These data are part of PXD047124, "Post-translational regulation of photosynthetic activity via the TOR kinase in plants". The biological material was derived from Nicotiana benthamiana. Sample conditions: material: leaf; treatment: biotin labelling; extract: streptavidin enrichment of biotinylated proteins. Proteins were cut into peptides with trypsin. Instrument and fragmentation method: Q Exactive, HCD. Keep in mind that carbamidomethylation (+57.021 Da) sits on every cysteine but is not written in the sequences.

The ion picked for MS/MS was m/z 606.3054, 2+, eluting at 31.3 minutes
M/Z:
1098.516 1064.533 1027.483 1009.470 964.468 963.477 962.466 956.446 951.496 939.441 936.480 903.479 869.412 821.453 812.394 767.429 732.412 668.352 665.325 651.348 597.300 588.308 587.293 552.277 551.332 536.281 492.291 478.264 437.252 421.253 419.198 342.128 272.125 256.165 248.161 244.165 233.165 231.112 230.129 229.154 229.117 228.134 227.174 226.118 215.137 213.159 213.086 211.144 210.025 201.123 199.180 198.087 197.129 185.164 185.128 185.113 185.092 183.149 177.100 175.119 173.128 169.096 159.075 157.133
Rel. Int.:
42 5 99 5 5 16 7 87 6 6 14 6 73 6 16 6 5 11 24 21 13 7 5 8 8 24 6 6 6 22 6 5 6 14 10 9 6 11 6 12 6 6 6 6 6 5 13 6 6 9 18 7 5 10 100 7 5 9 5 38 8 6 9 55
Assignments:
175.119,y1+ +R
421.253,y3+ +FV
536.281,y4+ +D
665.325,y5+ +E
812.394,y6+ +F
869.412,y7+ +G
956.446,y8+ +S
1027.483,y9+ +A
1098.516,y10+ +A
185.128,b2+ +LA
256.165,b3+ +A
1009.470,y9-H2O+
157.133,a2+
597.300,precursor-H2O++
159.075,internal-AS
Best match: LAASGFEDFVR, near certain, 99%
Calculated mass: 1210.5982 Da
Precursor error: -1.6 ppm
Cleavages seen: 9 of 10
Observed mass: 1210.596 Da
Stretches of unproven order: F9-V10